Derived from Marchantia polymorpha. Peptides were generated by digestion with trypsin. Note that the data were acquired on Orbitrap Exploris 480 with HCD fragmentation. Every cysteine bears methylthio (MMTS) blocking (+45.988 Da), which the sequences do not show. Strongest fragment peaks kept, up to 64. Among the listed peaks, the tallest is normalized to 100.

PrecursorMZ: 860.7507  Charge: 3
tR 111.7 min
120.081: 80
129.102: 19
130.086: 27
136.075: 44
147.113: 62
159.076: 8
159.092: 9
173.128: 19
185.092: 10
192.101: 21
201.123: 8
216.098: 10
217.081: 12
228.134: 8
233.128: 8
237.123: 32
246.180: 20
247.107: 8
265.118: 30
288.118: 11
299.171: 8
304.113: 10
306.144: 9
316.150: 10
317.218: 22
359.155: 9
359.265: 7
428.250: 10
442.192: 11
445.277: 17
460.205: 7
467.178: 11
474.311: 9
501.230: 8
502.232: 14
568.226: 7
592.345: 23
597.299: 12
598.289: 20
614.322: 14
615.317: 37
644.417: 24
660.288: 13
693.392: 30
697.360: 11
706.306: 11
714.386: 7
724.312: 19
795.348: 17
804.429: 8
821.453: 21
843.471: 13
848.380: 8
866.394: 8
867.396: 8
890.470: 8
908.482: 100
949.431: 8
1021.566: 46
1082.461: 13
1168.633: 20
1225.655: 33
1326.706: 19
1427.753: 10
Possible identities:
- YTSDTGVAATDATTGFLSQTFQAVK [99%]
PTMs: none; Formula: C113H174N28O41; Explained intensity: 78%; Organism: Marchantia polymorpha; Neutral mass: 2579.230 Da
Peak identities: immonium F (120.081), y1-H2O (129.102), y1-NH3 (130.086), immonium Y (136.075), y1 (147.113), internal TG (159.076), internal LS-CO (173.128), internal LS (201.123), internal SQ (216.098), internal DT (217.081), internal GVA (228.134), a2 (237.123), y2 (246.180), b2-H2O (247.107), b2 (265.118), internal ATD (288.118), internal QAV (299.171), internal TSD (304.113), internal TGF (306.144), y3 (317.218), internal AATD (359.155), y4-NH3 (428.250), y4 (445.277), b4 (467.178), b5 (568.226), y5 (592.345), y6 (693.392), b7-H2O (706.306), y13 2+ (714.386), b7 (724.312), b8 (795.348), y7-NH3 (804.429), y7 (821.453), b9-H2O (848.380), b9 (866.394), b9 13C (867.396), y8-H2O (890.470), y8 (908.482), b10-H2O (949.431), y9 (1021.566), b11 (1082.461), y10 (1168.633), y11 (1225.655), y12 (1326.706), y13 (1427.753)